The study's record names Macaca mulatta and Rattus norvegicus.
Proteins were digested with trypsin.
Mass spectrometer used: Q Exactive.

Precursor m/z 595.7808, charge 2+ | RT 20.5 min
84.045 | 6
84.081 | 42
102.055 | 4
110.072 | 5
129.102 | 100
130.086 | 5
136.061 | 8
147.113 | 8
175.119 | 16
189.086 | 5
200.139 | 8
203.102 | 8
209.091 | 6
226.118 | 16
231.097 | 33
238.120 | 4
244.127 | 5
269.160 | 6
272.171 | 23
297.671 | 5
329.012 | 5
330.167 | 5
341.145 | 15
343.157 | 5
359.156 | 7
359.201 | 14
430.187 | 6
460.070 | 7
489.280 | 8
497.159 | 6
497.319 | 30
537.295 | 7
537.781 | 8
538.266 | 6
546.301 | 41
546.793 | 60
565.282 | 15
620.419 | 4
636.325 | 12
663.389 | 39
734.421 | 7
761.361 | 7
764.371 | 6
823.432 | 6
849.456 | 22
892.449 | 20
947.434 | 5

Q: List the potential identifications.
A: DKDAPS[+79.9663]PKPR
Estimated probability: 0.99

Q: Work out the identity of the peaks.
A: 175.12 -> y1 | 272.17 -> y2 | 497.32 -> y4 | 761.36 -> y6 | 947.43 -> y8 | 538.27 -> y9^2 | 244.13 -> b2 | 359.16 -> b3 | 430.19 -> b4 | 663.39 -> y6-H3PO4 | 734.42 -> y7-H3PO4 | 849.46 -> y8-H3PO4 | 489.28 -> y9-H3PO4^2 | 226.12 -> b2-H2O | 341.15 -> b3-H2O | 546.79 -> precursor-H3PO4^2 | 84.08 -> K-NH3 immonium

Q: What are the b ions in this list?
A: b2, b3 and b4.

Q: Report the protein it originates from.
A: Palmdelphin (PALMD, I0FSV7, Macaca mulatta), residues 359 to 368; it is shared, with other genes numbering 1.